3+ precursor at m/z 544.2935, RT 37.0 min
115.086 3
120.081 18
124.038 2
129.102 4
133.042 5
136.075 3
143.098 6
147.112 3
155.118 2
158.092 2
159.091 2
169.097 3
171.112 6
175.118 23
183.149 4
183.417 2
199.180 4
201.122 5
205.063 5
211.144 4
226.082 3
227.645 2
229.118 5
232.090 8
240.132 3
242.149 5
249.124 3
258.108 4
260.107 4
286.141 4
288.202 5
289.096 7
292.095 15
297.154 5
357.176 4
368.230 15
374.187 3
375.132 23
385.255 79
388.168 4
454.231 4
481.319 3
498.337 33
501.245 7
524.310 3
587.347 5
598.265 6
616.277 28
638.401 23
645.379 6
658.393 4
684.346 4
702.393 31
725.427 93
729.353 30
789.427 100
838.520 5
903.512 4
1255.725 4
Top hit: LGAC(cam)VDLISGM(ox)IPIR (confidence 0.99)
Chemical formula: C70H123N19O21S2
Bonds covered: 12 of 14
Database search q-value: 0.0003
Observed mass: 1629.859 Da
Residues whose order the peaks leave open: L1-G2, C4-V5
Identified fragments: [(175.12, "y1"), (288.20, "y2"), (385.26, "y3"), (498.34, "y4"), (645.38, "y5"), (702.39, "y6"), (789.43, "y7"), (171.11, "b2"), (242.15, "b3"), (501.25, "b5"), (616.28, "b6"), (729.35, "b7"), (158.09, "y1-NH3"), (368.23, "y3-NH3"), (638.40, "y6-CH4SO"), (725.43, "y7-CH4SO"), (598.27, "b6-H2O"), (183.15, "internal IP-CO"), (201.12, "internal IS"), (205.06, "internal GM(ox)"), (211.14, "internal IP"), (229.12, "internal DL"), (260.11, "internal C(cam)V"), (289.10, "internal GAC(cam)"), (292.10, "internal SGM(ox)"), (375.13, "internal C(cam)VD"), (133.04, "imm C(cam)")]

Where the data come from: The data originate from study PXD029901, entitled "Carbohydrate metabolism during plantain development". Origin (species): Musa AAB Group. Conditions of this sample: material: fruit pulp; extract: phenol extraction, ammonium acetate precipitation, tryptic digest. Enzyme used for proteolysis: trypsin. The instrument in this experiment was Q Exactive.